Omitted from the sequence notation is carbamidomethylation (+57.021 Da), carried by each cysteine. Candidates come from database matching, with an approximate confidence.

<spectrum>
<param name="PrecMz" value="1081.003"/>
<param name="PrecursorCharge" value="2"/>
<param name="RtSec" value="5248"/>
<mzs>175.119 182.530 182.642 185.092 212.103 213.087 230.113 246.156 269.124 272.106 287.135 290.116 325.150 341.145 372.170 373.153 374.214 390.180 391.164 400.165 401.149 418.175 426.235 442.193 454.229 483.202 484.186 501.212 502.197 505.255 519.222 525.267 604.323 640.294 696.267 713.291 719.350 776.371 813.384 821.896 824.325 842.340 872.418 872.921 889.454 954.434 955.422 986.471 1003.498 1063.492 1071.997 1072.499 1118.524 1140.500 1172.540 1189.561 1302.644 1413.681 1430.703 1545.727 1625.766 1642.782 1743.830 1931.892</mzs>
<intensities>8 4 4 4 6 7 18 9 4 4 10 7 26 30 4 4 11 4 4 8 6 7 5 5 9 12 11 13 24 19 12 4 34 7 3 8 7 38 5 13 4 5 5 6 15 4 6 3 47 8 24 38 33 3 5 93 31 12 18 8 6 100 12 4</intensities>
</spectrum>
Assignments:
1642.782	y15
1189.561	y11
1003.498	y9
776.371	y7
1072.499	prec-17^2
604.323	y5
1118.524	y10
1302.644	y12
341.145	int. PDQ
1071.997	prec-18^2
502.197	b5-17
505.255	y4
230.113	b2
1430.703	y13
889.454	y8
501.212	b5-18
821.896	y15^2
1413.681	y13-17
1743.830	y16
519.222	b5
374.214	y3
287.135	b3
454.229	int. PDQI
246.156	y2
175.119	y1
713.291	b7-18
1545.727	y14
400.165	b4-18
290.116	int. TGM
418.175	b4
719.350	y6
213.087	b2-17
640.294	int. PDQIAD
872.921	y16^2+i
1625.766	y15-17
401.149	b4-17
212.103	b2-18
955.422	b9-17
872.418	y16^2
842.340	b8-17
1172.540	y11-17
442.193	int. TPDQ
813.384	y15-17^2
269.124	b3-18
954.434	b9-18
525.267	int. PDQIA
390.180	a4
272.106	int. TGM-18
1931.892	y18
391.164	int. TGMT
986.471	y9-17
1140.500	b11-18
Rank 1: QTGMTPDQIADNLGDVMQAR
Probability: 99%
Other possibilities: none found
Mods: none; Chemical formula: C87H145N27O33S2; Theoretical neutral mass: 2159.9940 Da; Share of listed intensity explained: 90%; Backbone bonds with an ion: 18 of 19; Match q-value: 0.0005; Observed mass: 2159.991 Da

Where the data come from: The sample originates from Magallana hongkongensis. Experimental condition: material: larval shell; time: larva. enzyme=trypsin. Acquired on Orbitrap Fusion Lumos with HCD.